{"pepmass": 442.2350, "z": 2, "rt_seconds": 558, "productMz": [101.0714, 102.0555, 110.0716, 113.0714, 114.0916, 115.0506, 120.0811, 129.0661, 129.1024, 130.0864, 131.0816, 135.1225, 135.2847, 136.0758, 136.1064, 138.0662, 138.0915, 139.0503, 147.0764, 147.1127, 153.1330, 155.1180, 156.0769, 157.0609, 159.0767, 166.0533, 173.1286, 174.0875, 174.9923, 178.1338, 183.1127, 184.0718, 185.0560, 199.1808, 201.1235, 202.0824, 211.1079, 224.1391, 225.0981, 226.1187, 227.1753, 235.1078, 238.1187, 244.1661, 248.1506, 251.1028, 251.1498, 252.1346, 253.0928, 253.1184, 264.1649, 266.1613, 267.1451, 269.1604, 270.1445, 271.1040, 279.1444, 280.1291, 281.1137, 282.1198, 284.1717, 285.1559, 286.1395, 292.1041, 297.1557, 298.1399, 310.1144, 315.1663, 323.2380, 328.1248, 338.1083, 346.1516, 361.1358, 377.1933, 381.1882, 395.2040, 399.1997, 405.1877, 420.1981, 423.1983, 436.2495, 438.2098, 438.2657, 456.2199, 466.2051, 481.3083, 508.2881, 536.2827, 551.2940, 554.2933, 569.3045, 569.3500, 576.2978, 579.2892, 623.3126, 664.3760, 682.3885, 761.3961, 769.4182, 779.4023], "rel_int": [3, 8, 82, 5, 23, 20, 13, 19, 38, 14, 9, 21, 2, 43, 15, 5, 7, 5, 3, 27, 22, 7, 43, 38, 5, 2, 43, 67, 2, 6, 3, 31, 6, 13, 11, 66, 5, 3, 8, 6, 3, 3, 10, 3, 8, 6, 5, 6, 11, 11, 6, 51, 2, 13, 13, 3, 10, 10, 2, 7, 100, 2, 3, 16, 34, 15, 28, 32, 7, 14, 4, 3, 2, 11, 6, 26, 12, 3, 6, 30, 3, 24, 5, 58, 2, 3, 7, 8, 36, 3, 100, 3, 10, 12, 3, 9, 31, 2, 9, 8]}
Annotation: 147.1127 y1 | 284.1717 y2 | 399.1997 y3 | 456.2199 y4 | 569.3045 y5 | 285.1559 y5^2 | 682.3885 y6 | 769.4182 y7 | 202.0824 b2 | 315.1663 b3 | 129.1024 y1-18 | 130.0864 y1-17 | 266.1613 y2-18 | 267.1451 y2-17 | 381.1882 y3-18 | 438.2098 y4-18 | 551.2940 y5-18 | 664.3760 y6-18 | 184.0718 b2-18 | 185.0560 b2-17 | 297.1557 b3-18 | 298.1399 b3-17 | 174.0875 a2 | 173.1286 internal-SI-28 | 183.1127 internal-SI-18 | 199.1808 internal-II-28 | 201.1235 internal-SI | 225.0981 internal-DH-28 | 227.1753 internal-II | 253.0928 internal-DH | 286.1395 internal-IGD | 310.1144 internal-GDH | 423.1983 internal-IGDH | 110.0716 imm H
Interpretation: NSIIGDHK (prob. 99%)
Modified residues: none
Chemical formula: C37H62N12O13
Calculated mass: 882.4559 Da
Precursor mass error: -0.5 ppm
Share of listed intensity explained: 62%
Backbone bonds with an ion: 7 of 7
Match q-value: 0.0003
Observed mass: 882.455 Da

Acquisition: The sample was prepared from Mus musculus. Sample details: treatment: germ-free. Proteolysis: trypsin. Fragmented using HCD.